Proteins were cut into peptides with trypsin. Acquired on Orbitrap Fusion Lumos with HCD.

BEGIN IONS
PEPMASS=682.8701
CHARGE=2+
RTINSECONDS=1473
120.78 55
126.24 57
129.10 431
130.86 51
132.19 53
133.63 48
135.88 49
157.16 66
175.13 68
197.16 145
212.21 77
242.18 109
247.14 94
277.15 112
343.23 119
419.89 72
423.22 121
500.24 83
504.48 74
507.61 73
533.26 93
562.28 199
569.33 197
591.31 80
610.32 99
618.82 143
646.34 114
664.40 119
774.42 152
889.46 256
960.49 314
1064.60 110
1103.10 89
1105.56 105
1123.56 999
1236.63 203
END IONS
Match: KIYADKLEQEK
Est. probability: 99%
Modifications: none; Matched intensity: 60%; Bond coverage: 7 of 10; Residues whose order the peaks leave open: E8-K11
Fragment annotation: y1-H2O 129.10; b2 242.18; IY internal 277.15; y4 533.26; y9++ 562.28; b5 591.31; y10++ 618.82; y5 646.34; y7 889.46; y8 960.49; y9-H2O 1105.56; y9 1123.56; y10 1236.63